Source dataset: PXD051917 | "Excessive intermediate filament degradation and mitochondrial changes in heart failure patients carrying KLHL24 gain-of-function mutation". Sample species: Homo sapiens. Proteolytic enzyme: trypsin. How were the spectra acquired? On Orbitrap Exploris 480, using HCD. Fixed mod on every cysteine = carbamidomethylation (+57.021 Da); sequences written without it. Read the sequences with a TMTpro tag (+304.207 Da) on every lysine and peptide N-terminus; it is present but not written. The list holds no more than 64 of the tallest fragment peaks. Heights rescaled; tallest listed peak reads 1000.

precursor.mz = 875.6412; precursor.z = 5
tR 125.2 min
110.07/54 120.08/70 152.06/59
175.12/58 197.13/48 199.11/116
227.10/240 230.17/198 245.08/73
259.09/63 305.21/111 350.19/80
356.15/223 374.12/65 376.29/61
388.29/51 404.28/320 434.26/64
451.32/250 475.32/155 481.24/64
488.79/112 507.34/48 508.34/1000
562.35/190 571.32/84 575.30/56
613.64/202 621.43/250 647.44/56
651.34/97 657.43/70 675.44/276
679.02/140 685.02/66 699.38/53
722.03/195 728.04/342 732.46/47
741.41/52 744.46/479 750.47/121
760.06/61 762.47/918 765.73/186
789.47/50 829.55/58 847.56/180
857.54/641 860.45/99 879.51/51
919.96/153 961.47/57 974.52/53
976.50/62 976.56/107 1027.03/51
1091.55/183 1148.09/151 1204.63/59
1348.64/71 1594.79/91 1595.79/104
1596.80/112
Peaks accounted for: 110.07: immonium H, 120.08: immonium F, 199.11: int. PE-CO, 227.10: int. PE, 245.08: int. ED, 259.09: int. EE, 305.21: tag ion, 350.19: b3^2+, 356.15: int. PEE, 374.12: int. DEE, 434.26: b1, 451.32: y1, 481.24: b5^2+, 488.79: y6^2+, 508.34: y2, 571.32: b2, 575.30: b9^3+, 613.64: b10^3+, 621.43: y3, 651.34: b11^3+, 685.02: b12^3+, 699.38: b3, 728.04: b13^3+, 732.46: y4-H2O, 750.47: y4, 765.73: b14^3+, 860.45: b17^3+, 879.51: y5, 919.96: b10^2+, 961.47: b5, 976.50: b11^2+, 976.56: y6, 1027.03: b12^2+, 1091.55: b13^2+, 1148.09: b14^2+, 1204.63: b15^2+
Candidates, best first:
- EHQFDSKNEDLTELLNGMDEELDSPEELGK (confidence 0.99)
Theoretical neutral mass: 4373.1678 Da
Mass error: +0.4 ppm
Matched intensity: 51%
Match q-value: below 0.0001
From protein: Ankyrin-3 (ANK3, Q12955)
Location: 1090-1119
Precursor neutral mass: 4373.170 Da